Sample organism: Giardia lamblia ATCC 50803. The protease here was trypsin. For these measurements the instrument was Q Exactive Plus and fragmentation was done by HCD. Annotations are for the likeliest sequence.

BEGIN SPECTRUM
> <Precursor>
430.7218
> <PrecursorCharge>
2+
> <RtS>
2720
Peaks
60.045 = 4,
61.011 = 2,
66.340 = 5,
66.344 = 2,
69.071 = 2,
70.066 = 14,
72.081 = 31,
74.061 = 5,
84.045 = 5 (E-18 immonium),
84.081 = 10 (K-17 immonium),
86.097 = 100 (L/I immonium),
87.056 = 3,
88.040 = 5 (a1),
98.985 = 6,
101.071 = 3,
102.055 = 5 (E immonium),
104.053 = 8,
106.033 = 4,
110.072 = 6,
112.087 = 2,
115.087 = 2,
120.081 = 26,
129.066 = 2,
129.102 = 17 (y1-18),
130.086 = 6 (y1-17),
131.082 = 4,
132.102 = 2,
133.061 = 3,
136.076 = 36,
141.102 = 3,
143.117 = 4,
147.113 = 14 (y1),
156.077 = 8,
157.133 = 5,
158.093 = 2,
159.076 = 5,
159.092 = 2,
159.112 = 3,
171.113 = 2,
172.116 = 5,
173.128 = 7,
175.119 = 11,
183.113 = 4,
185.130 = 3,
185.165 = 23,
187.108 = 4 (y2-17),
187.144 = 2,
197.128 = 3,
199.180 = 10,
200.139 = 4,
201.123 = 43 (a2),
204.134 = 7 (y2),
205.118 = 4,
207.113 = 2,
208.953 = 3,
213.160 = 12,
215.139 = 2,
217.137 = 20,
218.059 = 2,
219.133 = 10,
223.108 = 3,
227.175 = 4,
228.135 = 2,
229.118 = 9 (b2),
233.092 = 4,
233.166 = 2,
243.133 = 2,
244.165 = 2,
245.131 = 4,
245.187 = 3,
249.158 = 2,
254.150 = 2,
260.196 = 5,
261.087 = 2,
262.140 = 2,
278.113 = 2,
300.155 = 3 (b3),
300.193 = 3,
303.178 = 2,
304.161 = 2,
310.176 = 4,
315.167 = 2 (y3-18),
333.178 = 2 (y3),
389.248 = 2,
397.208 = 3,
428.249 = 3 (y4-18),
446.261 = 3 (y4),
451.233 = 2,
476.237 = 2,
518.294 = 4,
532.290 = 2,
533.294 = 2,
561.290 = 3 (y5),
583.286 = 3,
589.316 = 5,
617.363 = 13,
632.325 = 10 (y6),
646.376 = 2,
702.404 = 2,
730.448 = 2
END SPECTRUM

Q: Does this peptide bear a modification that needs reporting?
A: No modifications to list.

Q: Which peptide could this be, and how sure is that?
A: DLADLEGK, very high, 99%

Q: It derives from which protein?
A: Ankyrin repeat protein 1 (GL50803_0015587, A8B9H7, Giardia intestinalis), residues 217 to 224.

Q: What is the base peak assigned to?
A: The identity of the m/z 86.097 peak is L/I immonium: the immonium ion of leucine or isoleucine.